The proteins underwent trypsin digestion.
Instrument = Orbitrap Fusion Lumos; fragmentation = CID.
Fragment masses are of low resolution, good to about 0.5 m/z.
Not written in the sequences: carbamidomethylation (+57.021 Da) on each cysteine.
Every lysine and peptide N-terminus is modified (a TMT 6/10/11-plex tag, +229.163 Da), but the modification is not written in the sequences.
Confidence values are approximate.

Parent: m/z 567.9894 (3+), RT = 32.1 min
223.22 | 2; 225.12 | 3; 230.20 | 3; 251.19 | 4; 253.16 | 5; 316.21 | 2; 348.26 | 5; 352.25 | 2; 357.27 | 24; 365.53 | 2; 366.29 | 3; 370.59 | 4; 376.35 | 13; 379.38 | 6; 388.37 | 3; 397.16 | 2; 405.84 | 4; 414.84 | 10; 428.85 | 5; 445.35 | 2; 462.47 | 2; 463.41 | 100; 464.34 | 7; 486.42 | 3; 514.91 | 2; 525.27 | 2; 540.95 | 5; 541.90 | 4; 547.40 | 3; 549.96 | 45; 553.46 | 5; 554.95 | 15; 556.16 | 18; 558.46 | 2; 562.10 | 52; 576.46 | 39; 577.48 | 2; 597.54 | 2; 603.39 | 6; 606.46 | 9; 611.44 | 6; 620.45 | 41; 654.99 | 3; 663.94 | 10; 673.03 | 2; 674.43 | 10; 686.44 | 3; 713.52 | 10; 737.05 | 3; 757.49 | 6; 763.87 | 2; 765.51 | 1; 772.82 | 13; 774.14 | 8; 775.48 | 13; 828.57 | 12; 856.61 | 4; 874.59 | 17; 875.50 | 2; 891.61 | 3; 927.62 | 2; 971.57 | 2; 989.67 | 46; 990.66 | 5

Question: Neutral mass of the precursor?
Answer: By the relation M = (m/z − 1.00728) × 3, M is 1700.946 Da.

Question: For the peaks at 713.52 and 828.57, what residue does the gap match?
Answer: The peaks are 115.05 apart, matching aspartate (D) with residue mass 115.03.

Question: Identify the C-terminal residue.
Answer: K, that is, lysine.

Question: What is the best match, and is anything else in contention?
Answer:
#1 TTGNATVDHLSK (confident)

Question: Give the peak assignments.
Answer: y2 = 463.41, precursor-H2O 3+ = 562.10, b8 = 989.67, b10 2+ = 620.45, y3 = 576.46, y4 2+ = 357.27, b7 = 874.59, b9-H2O 2+ = 554.95, y1 = 376.35, b6 = 775.48, y5 = 828.57, y5 2+ = 414.84, b11 2+ = 663.94, b5 = 674.43, y4 = 713.52, b6-H2O = 757.49, b10-H2O 2+ = 611.44, b4 = 603.39, b8 isotope = 990.66, b7-H2O 2+ = 428.85, b6 2+ = 388.37, y11 2+ = 686.44, y3-H2O = 558.46, y7 2+ = 514.91, y2-H2O = 445.35, y3 isotope = 577.48, y6 = 927.62, b7 isotope = 875.50

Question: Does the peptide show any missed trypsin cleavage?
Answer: No missed sites.